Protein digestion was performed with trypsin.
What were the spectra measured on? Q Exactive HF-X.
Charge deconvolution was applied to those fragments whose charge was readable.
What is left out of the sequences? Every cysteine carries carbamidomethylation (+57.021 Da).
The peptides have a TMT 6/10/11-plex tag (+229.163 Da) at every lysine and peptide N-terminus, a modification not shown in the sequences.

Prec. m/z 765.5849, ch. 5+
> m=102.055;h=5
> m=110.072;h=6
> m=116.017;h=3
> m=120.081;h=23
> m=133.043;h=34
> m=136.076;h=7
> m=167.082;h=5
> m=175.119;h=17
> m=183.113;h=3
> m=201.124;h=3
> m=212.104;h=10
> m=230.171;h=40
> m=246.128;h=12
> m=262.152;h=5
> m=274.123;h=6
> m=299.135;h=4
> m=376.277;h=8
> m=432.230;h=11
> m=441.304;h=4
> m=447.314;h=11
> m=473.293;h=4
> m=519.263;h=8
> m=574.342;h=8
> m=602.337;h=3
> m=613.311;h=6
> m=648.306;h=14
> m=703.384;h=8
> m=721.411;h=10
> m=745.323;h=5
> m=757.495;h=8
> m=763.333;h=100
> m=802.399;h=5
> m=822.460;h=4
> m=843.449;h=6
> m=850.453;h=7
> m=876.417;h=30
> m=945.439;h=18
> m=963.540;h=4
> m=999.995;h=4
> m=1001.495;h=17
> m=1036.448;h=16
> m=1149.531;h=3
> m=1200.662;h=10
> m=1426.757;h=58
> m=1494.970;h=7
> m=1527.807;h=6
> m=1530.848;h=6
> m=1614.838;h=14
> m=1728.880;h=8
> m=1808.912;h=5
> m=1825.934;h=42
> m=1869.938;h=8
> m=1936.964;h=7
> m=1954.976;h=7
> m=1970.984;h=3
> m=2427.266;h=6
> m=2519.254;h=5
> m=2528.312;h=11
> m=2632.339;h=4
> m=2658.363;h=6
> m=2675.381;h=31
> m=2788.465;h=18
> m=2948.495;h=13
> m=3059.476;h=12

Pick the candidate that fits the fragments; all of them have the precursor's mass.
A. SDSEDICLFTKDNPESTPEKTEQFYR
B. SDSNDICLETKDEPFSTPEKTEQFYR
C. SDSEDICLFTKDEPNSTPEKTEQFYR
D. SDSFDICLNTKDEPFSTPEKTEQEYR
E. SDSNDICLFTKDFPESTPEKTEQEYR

Option C.

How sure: almost certain
Peak annotations: 175.119: y1 +R; 613.311: y4 +QFY; 1200.662: y7 +KTE; 1426.757: y9 +PE; 1527.807: y10 +T; 1614.838: y11 +S; 1728.880: y12 +N; 1825.934: y13 +P; 1954.976: y14 +E; 2427.266: y16 +KD; 2528.312: y17 +T; 843.449: y17+++; 2675.381: y18 +F; 2788.465: y19 +L; 2948.495: y20 +C; 432.230: b2 +SD; 519.263: b3 +S; 648.306: b4 +E; 763.333: b5 +D; 876.417: b6 +I; 1036.448: b7 +C; 1149.531: b8 +L; 1869.938: b12; 999.995: b13++ +E; 1808.912: y13-NH3; 1936.964: y14-H2O; 2658.363: y18-NH3; 745.323: b5-H2O; 212.104: int(PN); 246.128: int(IC-CO); 274.123: int(IC); 299.135: int(PNS); 473.293: int(KD); 574.342: int(TKD); 602.337: int(KDE); 703.384: int(TKDE); 721.411: int(FTKD); 102.055: immonium E; 120.081: immonium F; 133.043: immonium C(cam); 136.076: immonium Y; 230.171: intact tag